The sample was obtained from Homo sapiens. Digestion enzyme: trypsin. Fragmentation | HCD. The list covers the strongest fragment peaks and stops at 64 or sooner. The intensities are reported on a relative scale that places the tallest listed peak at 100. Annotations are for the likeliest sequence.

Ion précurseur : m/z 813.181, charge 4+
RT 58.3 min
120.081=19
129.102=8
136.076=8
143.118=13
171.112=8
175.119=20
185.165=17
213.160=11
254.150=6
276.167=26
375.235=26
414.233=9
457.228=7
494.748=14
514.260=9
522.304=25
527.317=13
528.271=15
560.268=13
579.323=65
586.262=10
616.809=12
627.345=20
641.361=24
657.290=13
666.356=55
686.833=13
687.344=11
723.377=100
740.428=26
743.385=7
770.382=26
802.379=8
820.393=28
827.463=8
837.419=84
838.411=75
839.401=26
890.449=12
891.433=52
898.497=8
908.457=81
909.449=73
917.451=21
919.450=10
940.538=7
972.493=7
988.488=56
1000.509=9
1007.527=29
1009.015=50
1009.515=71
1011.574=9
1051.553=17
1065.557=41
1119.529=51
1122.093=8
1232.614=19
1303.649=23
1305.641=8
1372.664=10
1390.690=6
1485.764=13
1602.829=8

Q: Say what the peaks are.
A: 175.12 y1, 276.17 y2, 375.24 y3, 522.30 y4, 579.32 y5, 666.36 y6, 723.38 y7, 837.42 y8, 908.46 y9, 1007.53 y10, 586.26 b5, 770.38 b7, 917.45 b8, 988.49 b9, 494.75 b9(2+), 1119.53 b10, 560.27 b10(2+), 1232.61 b11, 616.81 b11(2+), 1303.65 b12, 1390.69 b13, 1602.83 b15, 1009.02 b19(2+), 1065.56 b20(2+), 1122.09 b21(2+), 820.39 y8-NH3, 890.45 y9-H2O, 891.43 y9-NH3, 1372.66 b13-H2O, 686.83 b13-H2O(2+), 1485.76 b14-H2O, 743.39 b14-H2O(2+), 1000.51 b19-NH3(2+), 143.12 int. GL-CO, 171.11 int. GL, 185.17 int. IV-CO, 213.16 int. IV, 414.23 int. SIVN, 120.08 immonium F, 136.08 immonium Y, 1009.52 b19(2+) iso1

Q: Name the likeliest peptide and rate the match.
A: YGVHEAIFAMLASIVNKDGLLVANGSGFVTR, 99%